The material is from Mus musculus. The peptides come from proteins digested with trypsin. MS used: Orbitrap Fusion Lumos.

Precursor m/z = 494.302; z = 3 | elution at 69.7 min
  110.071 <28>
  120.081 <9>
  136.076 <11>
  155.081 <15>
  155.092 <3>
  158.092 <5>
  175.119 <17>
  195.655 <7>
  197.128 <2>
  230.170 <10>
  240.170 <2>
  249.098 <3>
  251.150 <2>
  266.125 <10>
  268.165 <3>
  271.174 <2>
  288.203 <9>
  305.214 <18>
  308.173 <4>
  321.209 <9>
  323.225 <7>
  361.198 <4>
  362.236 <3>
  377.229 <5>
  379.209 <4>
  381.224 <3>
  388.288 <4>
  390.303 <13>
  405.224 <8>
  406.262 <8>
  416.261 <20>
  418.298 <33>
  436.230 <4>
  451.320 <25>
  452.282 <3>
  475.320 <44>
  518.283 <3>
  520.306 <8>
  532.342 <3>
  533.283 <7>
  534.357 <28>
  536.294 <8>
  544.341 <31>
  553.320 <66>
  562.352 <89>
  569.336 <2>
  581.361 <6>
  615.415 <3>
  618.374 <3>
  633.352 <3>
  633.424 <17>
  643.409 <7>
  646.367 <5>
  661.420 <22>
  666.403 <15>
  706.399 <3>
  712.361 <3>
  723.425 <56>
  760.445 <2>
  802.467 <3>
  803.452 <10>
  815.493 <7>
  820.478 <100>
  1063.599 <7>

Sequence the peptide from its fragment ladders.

The precursor, m/z 494.302 with charge state 3+, has neutral mass 1479.884 Da.

y-ion series, C-terminus onward, starting at 19.018 (water plus a proton):
y1 175.119: +156.101 = R
y2 288.203: +113.084 = L/I
y3 416.261: +128.058 = Q
y4 553.320: +137.059 = H
y5 666.403: +113.083 = L/I
y6 723.425: +57.022 = G
y7 820.478: +97.053 = P
y? 1063.599: +243.121 = a gap, perhaps R + S
How far from the last y ion to MH+? 417.29 = L/I with the terminal +304.21

b-ion series, N-terminus onward, starting at 1.007 (a proton):
b1 418.298: +417.291 = L/I with the terminal +304.21
b2 475.320: +57.022 = G
b3 562.352: +87.032 = S
b4 661.420: +99.068 = V
b6 815.493: +154.073 = a gap, perhaps G + P

Peptide match (tmtpro)-IGSVPGIHQLR; calc. mass 1479.885 Da. The steps do not tell L from I, so the letters chosen there are not shown by the ladders.

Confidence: firm
Peak annotations: [(110.071, "H immonium"), (155.081, "int PG"), (158.092, "y1-17"), (175.119, "y1"), (197.128, "int VP"), (251.150, "int IH"), (266.125, "int HQ"), (268.165, "int PGI"), (271.174, "y2-17"), (288.203, "y2"), (305.214, "cleaved tag"), (308.173, "int GIH"), (379.209, "int IHQ"), (390.303, "a1"), (405.224, "int PGIH"), (416.261, "y3"), (418.298, "b1"), (436.230, "int GIHQ"), (475.320, "b2"), (533.283, "int PGIHQ"), (534.357, "a3"), (536.294, "y4-17"), (544.341, "b3-18"), (553.320, "y4"), (562.352, "b3"), (633.424, "a4"), (643.409, "b4-18"), (646.367, "int PGIHQL"), (661.420, "b4"), (666.403, "y5"), (706.399, "y6-17"), (723.425, "y6"), (803.452, "y7-17"), (815.493, "b6"), (820.478, "y7"), (1063.599, "y10")]